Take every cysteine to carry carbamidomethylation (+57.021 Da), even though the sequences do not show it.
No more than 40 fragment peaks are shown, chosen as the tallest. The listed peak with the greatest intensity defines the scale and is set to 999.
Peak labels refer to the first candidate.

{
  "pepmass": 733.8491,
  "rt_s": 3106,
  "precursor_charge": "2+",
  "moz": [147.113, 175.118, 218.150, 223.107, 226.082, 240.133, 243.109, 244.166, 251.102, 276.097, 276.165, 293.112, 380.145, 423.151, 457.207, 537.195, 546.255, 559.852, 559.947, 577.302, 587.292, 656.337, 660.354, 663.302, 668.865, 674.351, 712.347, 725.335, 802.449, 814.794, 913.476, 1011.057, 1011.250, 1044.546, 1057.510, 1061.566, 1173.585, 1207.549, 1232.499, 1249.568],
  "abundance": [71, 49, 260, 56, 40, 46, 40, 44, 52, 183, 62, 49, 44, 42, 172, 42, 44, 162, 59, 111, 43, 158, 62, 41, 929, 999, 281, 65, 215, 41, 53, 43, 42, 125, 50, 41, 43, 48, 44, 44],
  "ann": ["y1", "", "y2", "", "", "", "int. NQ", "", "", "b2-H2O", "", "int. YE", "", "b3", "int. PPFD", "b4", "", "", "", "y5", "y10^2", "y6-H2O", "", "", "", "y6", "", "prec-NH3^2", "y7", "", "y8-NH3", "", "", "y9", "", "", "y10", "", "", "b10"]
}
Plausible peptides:
1. (carb)-SYENQKPPFDAK (prob. 99%)
Modifications: carbamylation on the N-terminus
Formula: C65H95N17O22
Calculated monoisotopic mass: 1465.6838 Da
Intensity explained: 54%
Backbone bonds with an ion: 8 of 11
Protein match: NADPH--cytochrome P450 reductase (POR, P16435)
Order not shown by the fragments: S1-Y2, P8-D10

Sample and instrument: The material is from Homo sapiens. Digest: trypsin. Ions fragmented via HCD.